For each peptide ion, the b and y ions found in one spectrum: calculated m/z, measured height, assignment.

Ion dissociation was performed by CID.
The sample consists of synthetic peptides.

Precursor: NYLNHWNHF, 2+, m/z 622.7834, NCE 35
278.114	12	b2
302.137	1	y4(2+)
303.145	11	y2
370.667	3	y5(2+)
391.198	22	b3
414.693	1	b6(2+)
417.188	7	y3
427.688	2	y6(2+)
471.714	1	b7(2+)
484.230	21	y7(2+)
505.241	4	b4
540.244	100	b8(2+)
565.762	21	y8(2+)
603.267	18	y4
642.299	10	b5
740.326	20	y5
828.379	9	b6
854.369	34	y6
942.422	19	b7
967.453	31	y7
1079.481	3	b8
1130.517	1	y8

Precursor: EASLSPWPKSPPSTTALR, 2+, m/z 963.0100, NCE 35
288.119	1	b3
288.203	1	y2
359.240	2	y3
460.288	2	y4
465.256	1	y9(2+)
488.235	2	b5
498.761	1	b9(2+)
529.304	2	y10(2+)
542.277	2	b10(2+)
561.336	2	y5
577.830	16	y11(2+)
585.288	2	b6
639.330	1	b12(2+)
648.367	2	y6
670.870	4	y12(2+)
719.396	16	y13(2+)
733.370	2	b14(2+)
745.420	9	y7
762.912	12	y14(2+)
771.367	6	b7
819.412	5	b16(2+)
819.454	5	y15(2+)
842.473	87	y8
862.970	15	y16(2+)
868.420	3	b8
875.954	1	b17(2+)
898.489	13	y17(2+)
929.505	49	y9
996.515	3	b9
1057.600	6	y10
1083.547	17	b10
1154.653	100	y11
1180.600	1	b11
1277.652	1	b12
1340.732	8	y12
1364.684	1	b13
1437.785	31	y13
1465.732	1	b14
1524.817	6	y14
1566.780	1	b15
1637.817	1	b16
1637.901	1	y15
1750.901	2	b17

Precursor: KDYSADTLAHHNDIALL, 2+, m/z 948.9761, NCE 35
316.223	1	y3
407.193	1	b3
429.307	1	y4
483.232	1	b9(2+)
494.225	1	b4
502.270	1	y9(2+)
544.334	1	y5
565.262	1	b5
609.336	1	y11(2+)
620.291	2	b11(2+)
658.377	1	y6
677.313	2	b12(2+)
680.289	9	b6
702.367	1	y13(2+)
734.826	16	b13(2+)
781.336	1	b7
791.368	29	b14(2+)
795.436	7	y7
826.887	61	b15(2+)
827.415	61	y15(2+)
883.429	100	b16(2+)
884.929	19	y16(2+)
894.420	5	b8
932.495	9	y8
965.457	5	b9
1003.532	6	y9
1102.516	8	b10
1116.616	2	y10
1217.664	9	y11
1239.575	5	b11
1332.691	3	y12
1353.618	1	b12
1403.728	1	y13
1468.645	3	b13
1490.760	1	y14
1581.729	1	b14
1652.766	1	b15
1653.823	1	y15
1768.850	1	y16

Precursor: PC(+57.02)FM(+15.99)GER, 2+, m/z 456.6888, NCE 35
175.119	10	y1
254.613	1	y4(2+)
258.091	48	b2
304.162	2	y2
328.147	1	y5(2+)
361.183	15	y3
405.159	9	b3
408.162	15	y6(2+)
508.218	16	y4
552.195	7	b4
609.216	1	b5
655.287	100	y5
738.259	10	b6
815.317	43	y6

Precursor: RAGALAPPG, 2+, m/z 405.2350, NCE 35
173.092	7	y2
178.606	1	b4(2+)
228.146	1	b2
235.148	1	b5(2+)
270.145	100	y3
285.167	1	b3
319.193	8	b7(2+)
341.182	5	y4
356.204	1	b4
367.719	6	b8(2+)
454.266	1	y5
469.288	5	b5
525.303	1	y6
540.325	98	b6
582.325	1	y7
637.378	9	b7
653.362	1	y8

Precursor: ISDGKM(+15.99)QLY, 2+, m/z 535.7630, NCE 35
182.081	30	y1
201.123	15	b2
251.137	2	b5(2+)
295.165	12	y2
316.150	4	b3
349.681	1	y5(2+)
373.172	2	b4
378.191	1	y6(2+)
388.684	11	b7(2+)
423.224	20	y3
435.705	67	y7(2+)
445.226	100	b8(2+)
479.221	13	y8(2+)
501.267	19	b5
570.259	1	y4
648.302	2	b6
698.354	2	y5
755.376	9	y6
776.361	26	b7
870.403	38	y7
889.445	47	b8
957.435	12	y8

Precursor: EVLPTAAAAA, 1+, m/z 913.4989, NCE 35
303.166	1	y4
342.202	1	b3
374.203	1	y5
439.255	1	b4
475.251	1	y6
540.303	1	b5
572.304	34	y7
611.340	9	b6
682.377	19	b7
685.388	13	y8
753.414	48	b8
784.456	1	y9
824.451	100	b9

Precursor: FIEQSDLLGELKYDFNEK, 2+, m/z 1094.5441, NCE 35
390.198	5	y3
390.202	5	b3
518.261	5	b4
537.267	30	y4
593.293	1	y9(2+)
605.293	3	b5
652.294	20	y5
678.346	2	y11(2+)
687.369	4	b12(2+)
720.320	12	b6
734.888	5	y12(2+)
792.401	1	y13(2+)
815.357	52	y6
826.414	2	b14(2+)
833.404	13	b7
835.917	6	y14(2+)
899.947	21	y15(2+)
899.949	21	b15(2+)
943.452	33	y7
946.488	18	b8
956.970	6	b16(2+)
964.468	34	y16(2+)
1003.509	7	b9
1021.010	6	y17(2+)
1021.491	17	b17(2+)
1056.536	42	y8
1132.552	15	b10
1185.579	13	y9
1242.600	100	y10
1245.636	13	b11
1355.684	35	y11
1373.731	5	b12
1468.768	35	y12
1536.794	15	b13
1583.795	11	y13
1651.821	36	b14
1670.827	16	y14
1798.886	9	y15
1798.890	9	b15
1912.933	4	b16
1927.928	2	y16

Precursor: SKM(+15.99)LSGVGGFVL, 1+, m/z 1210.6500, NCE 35
363.170	1	b3
378.239	1	y3
435.260	1	y4
476.254	2	b4
492.282	1	y5
563.286	2	b5
591.350	1	y6
620.307	2	b6
648.372	2	y7
719.376	20	b7
735.404	5	y8
776.397	6	b8
833.419	7	b9
848.488	5	y9
980.487	40	b10
995.523	6	y10
1079.555	100	b11
1123.618	1	y11